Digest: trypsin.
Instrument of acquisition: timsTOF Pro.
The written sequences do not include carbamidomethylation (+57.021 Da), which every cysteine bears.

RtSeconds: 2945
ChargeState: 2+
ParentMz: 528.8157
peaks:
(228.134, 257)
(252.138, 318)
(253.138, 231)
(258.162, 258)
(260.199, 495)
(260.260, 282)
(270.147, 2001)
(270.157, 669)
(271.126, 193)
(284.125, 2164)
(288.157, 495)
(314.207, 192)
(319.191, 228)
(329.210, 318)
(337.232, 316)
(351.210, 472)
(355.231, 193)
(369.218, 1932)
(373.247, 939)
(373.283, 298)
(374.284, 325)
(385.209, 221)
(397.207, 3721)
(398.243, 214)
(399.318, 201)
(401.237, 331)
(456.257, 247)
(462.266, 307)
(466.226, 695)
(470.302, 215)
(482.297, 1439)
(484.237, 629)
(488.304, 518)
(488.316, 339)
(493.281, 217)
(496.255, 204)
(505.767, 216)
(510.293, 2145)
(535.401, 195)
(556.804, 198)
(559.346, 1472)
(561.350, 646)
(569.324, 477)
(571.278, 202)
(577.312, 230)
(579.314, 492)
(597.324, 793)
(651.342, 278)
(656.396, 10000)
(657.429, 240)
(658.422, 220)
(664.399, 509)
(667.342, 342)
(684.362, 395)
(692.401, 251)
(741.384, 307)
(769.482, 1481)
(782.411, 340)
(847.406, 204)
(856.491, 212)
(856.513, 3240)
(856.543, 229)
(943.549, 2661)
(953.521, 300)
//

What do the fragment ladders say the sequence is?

Neutral precursor mass: 1055.617 Da, from m/z 528.8157 at charge 2+.

The y series goes from the C-terminus, and its starting value is water plus a proton (19.018):
y2 260.199: +241.181 = possibly K + L/I
y3 373.283: +113.084 = L/I
y4 488.304: +115.021 = D
y5 559.346: +71.042 = A
y6 656.396: +97.050 = P
y7 769.482: +113.086 = L/I
y8 856.513: +87.031 = S
y9 943.549: +87.036 = S
MH+ - last y ion: 113.08 = L/I

b ions read from the N-terminal end; the starting point is a proton (1.007):
b? 288.157: +287.150 = possibly M + R
b? 401.237: +113.080 = L/I
b? 569.324: +168.087 = possibly A + P
b? 684.362: +115.038 = D
Whole peptide (MH+, less water) minus the last b ion: 354.25 = a gap of unknown composition

Result: LSSLPADL<241.181>, incomplete where a mass is shown. Any L could be I.

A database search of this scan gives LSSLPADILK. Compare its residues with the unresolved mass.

241.181: LK, 241.179 by calculation
The peptide's calculated mass is 1055.623 Da.

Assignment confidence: firm, 99%
Assignments: 260.199 (y2+), 373.283 (y3+), 488.304 (y4+), 559.346 (y5+), 656.396 (y6+), 769.482 (y7+), 856.513 (y8+), 943.549 (y9+), 288.157 (b3+), 401.237 (b4+), 569.324 (b6+), 684.362 (b7+), 470.302 (y4-H2O+), 270.147 (b3-H2O+), 373.247 (a4+), 284.125 (internal PAD), 385.209 (internal SSLP), 397.207 (internal LPAD), 510.293 (internal PADIL)